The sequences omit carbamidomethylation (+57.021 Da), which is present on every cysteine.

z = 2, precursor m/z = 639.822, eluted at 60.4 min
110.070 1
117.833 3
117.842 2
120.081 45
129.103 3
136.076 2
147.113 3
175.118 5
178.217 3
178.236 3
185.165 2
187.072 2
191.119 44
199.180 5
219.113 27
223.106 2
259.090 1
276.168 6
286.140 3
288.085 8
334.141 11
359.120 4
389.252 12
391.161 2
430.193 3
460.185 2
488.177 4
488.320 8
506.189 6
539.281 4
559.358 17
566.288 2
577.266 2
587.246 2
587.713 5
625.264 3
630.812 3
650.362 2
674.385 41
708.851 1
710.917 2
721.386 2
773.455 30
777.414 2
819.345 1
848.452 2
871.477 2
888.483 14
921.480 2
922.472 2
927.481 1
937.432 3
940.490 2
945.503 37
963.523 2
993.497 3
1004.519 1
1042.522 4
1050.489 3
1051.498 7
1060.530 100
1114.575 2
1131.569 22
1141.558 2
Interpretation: FADGDVDAVLTR [firm, 99%]
Share of listed intensity explained: 83%; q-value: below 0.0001; Measured neutral mass: 1277.629 Da
Marked peaks: 175.118: y1, 276.168: y2, 389.252: y3, 488.320: y4, 559.358: y5, 674.385: y6, 773.455: y7, 888.483: y8, 945.503: y9, 1060.530: y10, 1131.569: y11, 566.288: y11++, 219.113: b2, 334.141: b3, 391.161: b4, 506.189: b5, 1042.522: y10-H2O, 488.177: b5-H2O, 587.246: b6-H2O, 191.119: a2, 630.812: precursor-H2O++, 187.072: internal-AD, 286.140: internal-VDA, 288.085: internal-DGD, 359.120: internal-ADGD, 120.081: F immonium

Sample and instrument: The proteins were cleaved with trypsin. The fragmentation method was HCD, and the measurements were made on Orbitrap Fusion Lumos.